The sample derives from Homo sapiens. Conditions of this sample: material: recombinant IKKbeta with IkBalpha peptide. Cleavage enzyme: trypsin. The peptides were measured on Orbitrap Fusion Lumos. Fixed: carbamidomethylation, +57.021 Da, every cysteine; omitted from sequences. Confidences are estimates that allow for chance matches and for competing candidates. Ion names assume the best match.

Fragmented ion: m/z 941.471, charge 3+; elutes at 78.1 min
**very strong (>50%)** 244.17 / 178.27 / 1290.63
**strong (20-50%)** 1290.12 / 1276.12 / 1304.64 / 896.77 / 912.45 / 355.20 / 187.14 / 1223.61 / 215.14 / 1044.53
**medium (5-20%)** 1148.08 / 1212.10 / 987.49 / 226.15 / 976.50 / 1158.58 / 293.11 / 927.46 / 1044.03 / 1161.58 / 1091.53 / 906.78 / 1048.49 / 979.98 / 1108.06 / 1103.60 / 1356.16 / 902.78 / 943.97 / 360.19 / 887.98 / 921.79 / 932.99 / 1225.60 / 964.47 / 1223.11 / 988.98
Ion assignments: 187.14 a2; 215.14 b2; 226.15 y2-H2O; 244.17 y2; 293.11 internal YE; 355.20 y3-H2O; 360.19 b3-H2O; 943.97 y16 2+; 987.49 y17 2+; 1044.03 y18 2+; 1044.53 y18 2+ isotope; 1048.49 b18 2+; 1108.06 y19 2+; 1158.58 y20 2+; 1161.58 b20 2+; 1223.11 y21 2+; 1223.61 y21 2+ isotope; 1225.60 b21 2+; 1290.12 b22 2+; 1290.63 b22 2+ isotope; 1304.64 y22 2+
ID: ITYETQISPRPQPESVSCILQEPK with a sodium ion in place of a proton (+21.982 Da); the site is not settled (tentative)
Precursor neutral mass: 2821.391 Da